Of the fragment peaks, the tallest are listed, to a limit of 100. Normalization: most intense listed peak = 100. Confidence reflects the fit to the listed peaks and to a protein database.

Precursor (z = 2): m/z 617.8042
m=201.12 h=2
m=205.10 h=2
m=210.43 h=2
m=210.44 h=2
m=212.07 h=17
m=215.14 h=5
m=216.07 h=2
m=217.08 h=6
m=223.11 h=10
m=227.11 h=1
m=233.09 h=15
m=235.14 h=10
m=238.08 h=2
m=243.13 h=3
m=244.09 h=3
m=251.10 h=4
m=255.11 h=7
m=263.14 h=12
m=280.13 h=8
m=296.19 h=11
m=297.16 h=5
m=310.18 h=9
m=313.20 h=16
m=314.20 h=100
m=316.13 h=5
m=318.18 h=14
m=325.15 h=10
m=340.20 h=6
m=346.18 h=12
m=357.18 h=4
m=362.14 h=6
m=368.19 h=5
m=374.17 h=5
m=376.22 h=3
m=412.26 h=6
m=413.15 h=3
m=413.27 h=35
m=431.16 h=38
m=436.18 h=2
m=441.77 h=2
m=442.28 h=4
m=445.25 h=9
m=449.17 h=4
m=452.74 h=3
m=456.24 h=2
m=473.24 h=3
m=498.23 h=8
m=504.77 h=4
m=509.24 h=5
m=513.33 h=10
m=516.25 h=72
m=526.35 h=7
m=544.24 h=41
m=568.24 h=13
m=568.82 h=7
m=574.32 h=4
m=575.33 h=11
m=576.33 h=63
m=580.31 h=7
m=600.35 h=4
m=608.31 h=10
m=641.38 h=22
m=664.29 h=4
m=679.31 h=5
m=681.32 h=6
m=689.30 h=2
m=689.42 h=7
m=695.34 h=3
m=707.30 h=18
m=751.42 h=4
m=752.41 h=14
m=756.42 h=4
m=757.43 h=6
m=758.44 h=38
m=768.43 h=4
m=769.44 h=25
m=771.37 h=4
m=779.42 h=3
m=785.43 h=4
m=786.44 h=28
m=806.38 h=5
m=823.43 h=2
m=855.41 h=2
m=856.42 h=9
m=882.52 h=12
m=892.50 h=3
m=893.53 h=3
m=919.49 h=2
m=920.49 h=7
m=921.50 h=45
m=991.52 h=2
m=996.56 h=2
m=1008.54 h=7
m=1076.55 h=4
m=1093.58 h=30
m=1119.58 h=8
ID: AS(ph)NLQDLVYK(+4)
Confidence: almost certain
PTMs: phosphorylation on S2 and a SILAC label on K10
Monoisotopic mass: 1233.5944 Da
Precursor error: -0.5 ppm
Bonds covered: 7 of 9
Protein match: Structural maintenance of chromosomes protein 2 (SMC2, O95347)
Taxon: Homo sapiens
Order not fixed by the main ion series: A1-S2, Y9-K10
Interpreted peaks: 255.11 (b3-H3PO4), 296.19 (y2-H2O), 314.20 (y2), 357.18 (internal LQD), 368.19 (b4-H3PO4), 376.22 (internal LVY), 413.27 (y3), 441.77 (y7^2), 456.24 (internal QDLV), 526.35 (y4), 568.82 (precursor-H3PO4^2), 641.38 (y5), 752.41 (y6-NH3), 769.44 (y6), 823.43 (b8-H3PO4), 882.52 (y7), 996.56 (y8)

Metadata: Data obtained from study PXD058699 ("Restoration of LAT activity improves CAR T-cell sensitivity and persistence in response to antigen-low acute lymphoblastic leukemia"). Origin (species): Homo sapiens. The enzyme used for digestion was trypsin. The data come from Q Exactive HF-X. Processing: isotope clusters collapsed and converted to charge 1; other peaks left as measured.